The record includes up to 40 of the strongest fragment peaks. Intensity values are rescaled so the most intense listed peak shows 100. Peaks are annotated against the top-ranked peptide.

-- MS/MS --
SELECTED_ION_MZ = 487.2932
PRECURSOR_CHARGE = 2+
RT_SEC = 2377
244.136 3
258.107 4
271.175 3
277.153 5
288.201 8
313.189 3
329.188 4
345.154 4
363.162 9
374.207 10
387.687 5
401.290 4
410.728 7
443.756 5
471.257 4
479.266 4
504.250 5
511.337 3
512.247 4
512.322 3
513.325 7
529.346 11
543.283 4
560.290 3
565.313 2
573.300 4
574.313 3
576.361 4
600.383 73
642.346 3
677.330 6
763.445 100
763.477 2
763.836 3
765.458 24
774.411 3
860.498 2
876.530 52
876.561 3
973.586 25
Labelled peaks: 288.201 y2 +IR; 401.290 y3 +L; 529.346 y4 +Q; 600.383 y5 +A; 763.445 y6 +Y; 876.530 y7 +L; 374.207 b3 +PLY; 573.300 b5 +AQ; 271.175 y2-NH3; 511.337 y4-H2O; 512.322 y4-NH3; 973.586 parent; 277.153 internal LY; 313.189 internal AQL
Proposed peptide: PLYAQLIR, probability 99%
PTMs: none
Elemental formula: C46H76N12O11
Calculated mass: 972.5757 Da
Precursor error: -3.9 ppm
Bonds covered: 6 of 7
Protein match: DUF4350 domain-containing protein (CCNA_00600, A0A0H3C665)
Position in protein: 333-340
Neutral mass: 972.572 Da
Specificity: one end was not made by the enzyme

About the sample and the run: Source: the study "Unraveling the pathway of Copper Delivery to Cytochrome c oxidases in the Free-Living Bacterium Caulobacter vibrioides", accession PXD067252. Species of origin: Caulobacter vibrioides NA1000. Conditions of this sample: strain: NA1000; material: whole cells. Digestion enzyme: trypsin. Instrument used: timsTOF Pro.